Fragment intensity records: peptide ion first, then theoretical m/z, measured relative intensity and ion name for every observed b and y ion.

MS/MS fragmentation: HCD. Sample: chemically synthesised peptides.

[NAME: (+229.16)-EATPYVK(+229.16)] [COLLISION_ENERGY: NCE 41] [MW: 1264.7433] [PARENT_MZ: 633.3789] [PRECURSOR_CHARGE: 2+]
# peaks
productMz = 359.213, height = 61, id = b1
productMz = 376.276, height = 88, id = y1
productMz = 430.250, height = 64, id = b2
productMz = 475.344, height = 44, id = y2
productMz = 531.298, height = 73, id = b3
productMz = 735.460, height = 100, id = y4
productMz = 791.414, height = 23, id = b5
productMz = 836.508, height = 11, id = y5
productMz = 890.482, height = 8, id = b6
productMz = 907.545, height = 12, id = y6
$$$$

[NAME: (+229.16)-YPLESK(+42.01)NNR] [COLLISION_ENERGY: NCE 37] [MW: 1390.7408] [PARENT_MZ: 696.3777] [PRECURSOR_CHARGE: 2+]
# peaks
productMz = 175.119, height = 33, id = y1
productMz = 289.162, height = 7, id = y2
productMz = 393.234, height = 96, id = b1
productMz = 403.205, height = 7, id = y3
productMz = 490.286, height = 7, id = b2
productMz = 500.265, height = 2, id = y8++
productMz = 573.310, height = 6, id = y4
productMz = 603.370, height = 14, id = b3
productMz = 660.342, height = 39, id = y5
productMz = 732.413, height = 21, id = b4
productMz = 789.385, height = 13, id = y6
productMz = 819.445, height = 11, id = b5
productMz = 902.469, height = 14, id = y7
productMz = 989.551, height = 5, id = b6
productMz = 999.522, height = 100, id = y8
productMz = 1103.593, height = 4, id = b7
$$$$

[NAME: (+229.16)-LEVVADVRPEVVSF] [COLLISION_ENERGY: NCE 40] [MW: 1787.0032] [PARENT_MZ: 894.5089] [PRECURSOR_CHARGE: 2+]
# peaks
productMz = 166.086, height = 4, id = y1
productMz = 253.118, height = 7, id = y2
productMz = 343.254, height = 45, id = b1
productMz = 472.297, height = 71, id = b2
productMz = 524.277, height = 1, id = y9++
productMz = 556.337, height = 6, id = b8++
productMz = 571.365, height = 43, id = b3
productMz = 669.385, height = 7, id = b10++
productMz = 670.434, height = 27, id = b4
productMz = 677.350, height = 6, id = y6
productMz = 718.919, height = 2, id = b11++
productMz = 741.471, height = 12, id = b5
productMz = 768.453, height = 2, id = b12++
productMz = 811.969, height = 1, id = b13++
productMz = 833.452, height = 4, id = y7
productMz = 856.498, height = 63, id = b6
productMz = 932.520, height = 100, id = y8
productMz = 955.566, height = 8, id = b7
productMz = 1047.547, height = 3, id = y9
productMz = 1118.584, height = 4, id = y10
productMz = 1217.652, height = 5, id = y11
productMz = 1316.721, height = 5, id = y12
productMz = 1445.763, height = 7, id = y13
$$$$